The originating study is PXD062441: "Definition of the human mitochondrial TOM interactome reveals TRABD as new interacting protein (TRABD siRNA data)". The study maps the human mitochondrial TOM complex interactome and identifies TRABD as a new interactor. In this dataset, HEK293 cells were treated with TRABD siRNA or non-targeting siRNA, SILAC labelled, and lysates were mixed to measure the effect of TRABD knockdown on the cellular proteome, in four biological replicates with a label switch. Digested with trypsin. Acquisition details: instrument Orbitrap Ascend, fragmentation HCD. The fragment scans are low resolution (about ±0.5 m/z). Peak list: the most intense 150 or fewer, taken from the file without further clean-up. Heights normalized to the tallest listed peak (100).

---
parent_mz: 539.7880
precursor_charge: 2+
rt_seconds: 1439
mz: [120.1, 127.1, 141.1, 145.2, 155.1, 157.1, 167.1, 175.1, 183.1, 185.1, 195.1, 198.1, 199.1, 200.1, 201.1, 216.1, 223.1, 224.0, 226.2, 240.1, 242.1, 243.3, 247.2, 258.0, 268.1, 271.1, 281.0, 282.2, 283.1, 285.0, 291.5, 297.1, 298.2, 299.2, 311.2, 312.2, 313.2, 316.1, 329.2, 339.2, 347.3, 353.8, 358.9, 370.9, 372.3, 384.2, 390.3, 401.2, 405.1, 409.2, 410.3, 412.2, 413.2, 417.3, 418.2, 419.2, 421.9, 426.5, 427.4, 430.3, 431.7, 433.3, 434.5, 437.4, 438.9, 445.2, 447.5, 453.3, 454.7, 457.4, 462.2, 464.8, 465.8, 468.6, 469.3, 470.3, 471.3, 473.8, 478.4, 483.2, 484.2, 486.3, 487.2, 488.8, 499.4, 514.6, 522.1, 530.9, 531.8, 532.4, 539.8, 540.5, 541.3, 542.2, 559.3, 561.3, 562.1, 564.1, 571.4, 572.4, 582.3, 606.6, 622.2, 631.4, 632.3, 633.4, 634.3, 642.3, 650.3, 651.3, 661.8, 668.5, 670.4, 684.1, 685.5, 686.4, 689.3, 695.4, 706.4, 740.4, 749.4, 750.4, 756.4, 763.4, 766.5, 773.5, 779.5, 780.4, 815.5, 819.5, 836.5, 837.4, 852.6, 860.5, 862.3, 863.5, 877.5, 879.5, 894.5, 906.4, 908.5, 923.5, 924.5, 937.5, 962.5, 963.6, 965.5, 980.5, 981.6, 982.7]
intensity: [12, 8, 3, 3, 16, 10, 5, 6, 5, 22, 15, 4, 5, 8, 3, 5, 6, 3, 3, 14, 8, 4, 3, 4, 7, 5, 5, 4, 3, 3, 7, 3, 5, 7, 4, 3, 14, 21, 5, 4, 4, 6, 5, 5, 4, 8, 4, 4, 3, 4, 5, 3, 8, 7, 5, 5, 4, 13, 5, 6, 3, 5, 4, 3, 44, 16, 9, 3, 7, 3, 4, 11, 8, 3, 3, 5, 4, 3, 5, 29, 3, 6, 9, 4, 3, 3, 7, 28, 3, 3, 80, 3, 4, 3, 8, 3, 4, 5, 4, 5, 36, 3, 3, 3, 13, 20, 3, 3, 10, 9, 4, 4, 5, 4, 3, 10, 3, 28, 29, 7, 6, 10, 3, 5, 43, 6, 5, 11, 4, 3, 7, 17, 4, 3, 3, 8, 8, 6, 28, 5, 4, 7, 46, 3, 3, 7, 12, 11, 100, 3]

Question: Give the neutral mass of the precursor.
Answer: 1077.561 Da = 2 × (m/z − 1.00728).

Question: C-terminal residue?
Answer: R = arginine.

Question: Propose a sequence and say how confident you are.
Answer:
  LAQALHEMR(+10), probability 99%

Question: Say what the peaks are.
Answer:
a2 157.1
y1 or b2 185.1
b3 313.2
y2 316.1
y7-H2O²⁺ or b8-H2O²⁺ 438.9
y3 445.2
y8²⁺ 483.2
prec-H2O²⁺ 530.9
y4 582.3
y5 695.4
b7 763.4
y6 766.5
y7 or b8 894.5
y8 965.5

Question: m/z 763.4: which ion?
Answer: The signal at m/z 763.4 is annotated b7: the first 7 residues (LAQALHE), charge 1+.